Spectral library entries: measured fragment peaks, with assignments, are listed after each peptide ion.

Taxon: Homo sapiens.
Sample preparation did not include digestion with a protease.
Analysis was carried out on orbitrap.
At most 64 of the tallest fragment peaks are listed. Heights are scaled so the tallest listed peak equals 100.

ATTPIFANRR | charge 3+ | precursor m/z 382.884
	83.060, 3
	84.045, 8
	86.097, 10 = imm. L/I
	88.040, 3
	100.076, 13
	110.060, 3
	110.072, 7
	112.087, 5 = imm. R-NH3
	120.081, 3 = imm. F
	126.055, 3
	127.087, 8
	129.103, 3
	141.103, 8
	144.066, 11
	145.097, 18 = a2+
	155.082, 12 = b2-H2O+
	169.098, 4
	173.092, 10 = b2+
	173.129, 5
	175.119, 15 = y1+
	183.150, 9 = internal PI-CO
	185.092, 5
	187.108, 5
	189.088, 11
	199.071, 2
	201.124, 3
	209.140, 5
	211.144, 3 = internal PI
	217.082, 6
	217.289, 4
	220.154, 3
	235.118, 4
	237.134, 3
	256.129, 4 = b3-H2O+
	270.145, 3
	355.719, 11
	373.219, 3
	404.246, 12
	428.742, 3 = y7-NH3++
	465.770, 21
	466.271, 33 = b5-H2O+
	472.819, 3
	474.303, 8
	499.275, 3 = y4-NH3+
	500.290, 4
	506.294, 4
	573.373, 8
	630.405, 26
	646.344, 10 = y5-NH3+
	663.367, 20 = y5+
	710.436, 7
	776.447, 21 = y6+
	807.489, 26
	832.464, 50
	873.506, 100 = y7+
	904.537, 37
	912.518, 20
	956.529, 5
	974.552, 29 = y8+
	1039.588, 36
	1045.670, 8
	1075.600, 9 = y9+
	1085.584, 5
	1147.667, 16
How sure: 99%